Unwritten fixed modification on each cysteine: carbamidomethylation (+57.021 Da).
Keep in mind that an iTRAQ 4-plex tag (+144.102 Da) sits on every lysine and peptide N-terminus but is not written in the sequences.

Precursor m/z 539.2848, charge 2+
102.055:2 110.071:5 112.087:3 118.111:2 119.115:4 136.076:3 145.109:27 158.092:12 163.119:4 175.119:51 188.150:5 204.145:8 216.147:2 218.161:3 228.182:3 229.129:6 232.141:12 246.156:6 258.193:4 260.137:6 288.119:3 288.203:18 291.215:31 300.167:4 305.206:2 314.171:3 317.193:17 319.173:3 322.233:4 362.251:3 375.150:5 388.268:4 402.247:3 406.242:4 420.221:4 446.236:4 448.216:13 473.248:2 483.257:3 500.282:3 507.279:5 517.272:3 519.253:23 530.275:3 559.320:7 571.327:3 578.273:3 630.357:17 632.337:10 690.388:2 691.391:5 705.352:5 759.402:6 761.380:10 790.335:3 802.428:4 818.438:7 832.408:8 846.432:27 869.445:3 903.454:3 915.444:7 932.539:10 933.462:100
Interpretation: DLSSEQVR
Confidence in the match: 70%
Other contenders: none of these (30%)
Assigned peaks: y1 (175.119); y3 (402.247); y6 (705.352); y7 (818.438); b1 (260.137); b7 (903.454); y1-17 (158.092); a1 (232.141); immonium E (102.055); immonium R-17 (112.087); cleaved tag (145.109)

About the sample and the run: Derived from Mus musculus. Conditions of this sample: material: sperm; itraq mix: Cmtm4 knockout and wild type. Proteolysis: trypsin. Analysis was carried out on Q Exactive.